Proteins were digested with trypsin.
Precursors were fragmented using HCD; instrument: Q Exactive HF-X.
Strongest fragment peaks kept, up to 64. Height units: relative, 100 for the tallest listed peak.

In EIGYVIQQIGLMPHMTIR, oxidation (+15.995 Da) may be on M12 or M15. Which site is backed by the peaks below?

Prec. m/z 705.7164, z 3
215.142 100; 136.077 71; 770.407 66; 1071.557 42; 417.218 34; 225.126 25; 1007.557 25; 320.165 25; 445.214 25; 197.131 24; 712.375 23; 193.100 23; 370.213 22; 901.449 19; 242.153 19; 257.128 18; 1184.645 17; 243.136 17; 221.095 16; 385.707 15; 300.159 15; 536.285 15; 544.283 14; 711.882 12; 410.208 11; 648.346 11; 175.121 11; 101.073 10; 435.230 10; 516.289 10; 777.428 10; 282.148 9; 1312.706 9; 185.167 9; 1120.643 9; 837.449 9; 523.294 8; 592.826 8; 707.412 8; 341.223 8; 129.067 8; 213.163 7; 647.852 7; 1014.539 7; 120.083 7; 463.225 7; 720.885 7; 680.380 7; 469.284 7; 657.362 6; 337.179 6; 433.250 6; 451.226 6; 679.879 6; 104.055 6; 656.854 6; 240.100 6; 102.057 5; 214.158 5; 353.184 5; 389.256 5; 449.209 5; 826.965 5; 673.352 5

EIGYVIQQIGLMPHM[+15.9949]TIR, modified at M15. Looking at y_5++ at 337.179, y_6++ at 385.707 and y_6 at 770.407, the match is with M15, not with M12.

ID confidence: 99%
What each peak is:
imm. Q 101.073
a_1 102.057
imm. M 104.055
imm. Y 136.077
y_1 175.121
int(VI-CO) 185.167
int(GY-CO) 193.100
int(VI) 213.163
int(IQ-CO) 214.158
a_2 215.142
int(GY) 221.095
b_2-H2O 225.126
int(IQ) 242.153
b_2 243.136
int(QQ) 257.128
b_3-H2O 282.148
b_3 300.159
int(GYV) 320.165
y_5++ 337.179
int(VIQ) 341.223
int(IQQ) 370.213
y_6++ 385.707
y_3 389.256
int(IGYV) 433.250
a_4 435.230
b_4-H2O 445.214
y_7++ 451.226
b_4 463.225
int(VIQQ) 469.284
b_5-H2O 544.283
y_10++ 592.826
y_11-H2O++ 647.852
y_11-NH3++ 648.346
y_11++ 656.854
b_6-H2O 657.362
y_5 673.352
y_12-H2O++ 711.882
y_12-NH3++ 712.375
y_12++ 720.885
y_6 770.407
y_13++ 777.428
y_14++ 826.965
y_7-CH4SO 837.449
y_7 901.449
y_9-CH4SO 1007.557
y_8 1014.539
y_9 1071.557
y_10-CH4SO 1120.643
y_10 1184.645
y_11 1312.706